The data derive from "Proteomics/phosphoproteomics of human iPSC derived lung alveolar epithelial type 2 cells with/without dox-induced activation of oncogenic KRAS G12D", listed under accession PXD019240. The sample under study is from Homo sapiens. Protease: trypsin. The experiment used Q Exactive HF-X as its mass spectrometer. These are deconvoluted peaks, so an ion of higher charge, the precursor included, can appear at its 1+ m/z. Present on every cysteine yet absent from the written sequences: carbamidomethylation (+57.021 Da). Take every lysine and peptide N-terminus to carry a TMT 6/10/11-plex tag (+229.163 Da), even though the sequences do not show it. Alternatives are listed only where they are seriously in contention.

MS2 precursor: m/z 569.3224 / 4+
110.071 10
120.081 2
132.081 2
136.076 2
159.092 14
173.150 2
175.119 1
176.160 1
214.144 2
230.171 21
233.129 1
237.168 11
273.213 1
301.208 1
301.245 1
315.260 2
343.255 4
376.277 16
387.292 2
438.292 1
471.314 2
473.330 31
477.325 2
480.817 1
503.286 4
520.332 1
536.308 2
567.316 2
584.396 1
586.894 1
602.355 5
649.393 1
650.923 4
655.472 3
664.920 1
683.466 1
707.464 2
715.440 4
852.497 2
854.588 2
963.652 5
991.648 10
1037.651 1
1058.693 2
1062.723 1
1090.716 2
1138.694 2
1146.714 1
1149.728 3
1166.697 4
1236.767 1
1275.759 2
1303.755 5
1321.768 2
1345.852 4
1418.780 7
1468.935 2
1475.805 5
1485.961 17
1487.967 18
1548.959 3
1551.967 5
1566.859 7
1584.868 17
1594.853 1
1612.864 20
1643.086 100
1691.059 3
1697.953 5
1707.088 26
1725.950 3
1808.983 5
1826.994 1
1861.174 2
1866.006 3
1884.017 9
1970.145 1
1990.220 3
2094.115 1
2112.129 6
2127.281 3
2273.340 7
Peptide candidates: {"LKPGHVPYCDLCK": "90%"}
Mods: only the fixed ones
Chemical formula: C94[13C]12H171N22[15N]3O25S2
Theoretical neutral mass: 2273.2633 Da
Backbone bonds with an ion: 7 of 12
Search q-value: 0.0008
Observed mass: 2273.260 Da
Marked peaks: 376.28 y1+, 536.31 y2+, 649.39 y3+, 343.26 b1+, 854.59 b4+, 991.65 b5+, 1090.72 b6+, 315.26 a1+, 963.65 a5+, 1062.72 a6+, 110.07 imm(H), 136.08 imm(Y), 230.17 whole tag